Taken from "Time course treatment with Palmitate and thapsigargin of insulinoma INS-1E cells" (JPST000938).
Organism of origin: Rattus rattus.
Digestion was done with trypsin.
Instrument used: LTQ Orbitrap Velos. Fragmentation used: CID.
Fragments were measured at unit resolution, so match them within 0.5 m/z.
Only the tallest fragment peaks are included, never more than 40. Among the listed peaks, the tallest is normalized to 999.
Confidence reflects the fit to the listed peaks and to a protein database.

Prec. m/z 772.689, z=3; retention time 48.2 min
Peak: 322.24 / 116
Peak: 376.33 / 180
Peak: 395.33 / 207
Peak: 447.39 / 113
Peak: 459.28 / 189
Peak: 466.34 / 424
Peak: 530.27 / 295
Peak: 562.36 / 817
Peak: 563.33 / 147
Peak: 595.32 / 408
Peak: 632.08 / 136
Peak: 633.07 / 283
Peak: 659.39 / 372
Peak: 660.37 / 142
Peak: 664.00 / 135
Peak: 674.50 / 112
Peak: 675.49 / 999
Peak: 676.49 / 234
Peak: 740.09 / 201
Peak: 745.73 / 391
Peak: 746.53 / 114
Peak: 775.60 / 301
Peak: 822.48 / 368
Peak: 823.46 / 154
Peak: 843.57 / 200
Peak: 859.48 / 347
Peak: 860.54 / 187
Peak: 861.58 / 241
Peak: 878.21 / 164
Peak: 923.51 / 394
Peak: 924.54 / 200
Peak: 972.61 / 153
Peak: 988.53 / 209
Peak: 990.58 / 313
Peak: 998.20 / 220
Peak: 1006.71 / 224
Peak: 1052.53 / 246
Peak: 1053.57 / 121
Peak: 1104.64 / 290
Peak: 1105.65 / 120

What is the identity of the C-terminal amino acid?
R, arginine.

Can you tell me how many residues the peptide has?
17 residues.

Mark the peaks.
- y2, 322.24
- y3, 459.28
- y4, 530.27
- y5, 659.39
- y6, 822.48
- y7, 923.51
- y8, 1052.53
- y10++, 664.00
- y14++, 878.21
- b1, 376.33
- b2, 447.39
- b3, 562.36
- b4, 675.49
- b6, 861.58
- b7, 990.58
- b8, 1104.64
- b9++, 633.07
- b15++, 998.20
- b6-H2O, 843.57
- b7-H2O, 972.61
- b3 M+1, 563.33
- y5 M+1, 660.37
- b4 M+1, 676.49
- y6 M+1, 823.46
- y7 M+1, 924.54
- y8 M+1, 1053.57
- b8 M+1, 1105.65

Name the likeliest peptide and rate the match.
1. (itraq8)-AADLVSENC(cam)ETYEAHM(ox)R: 0.99

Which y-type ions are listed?
y2, y3, y4, y5, y6, y7, y8, y10 and y14.

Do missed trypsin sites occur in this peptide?
No site was missed.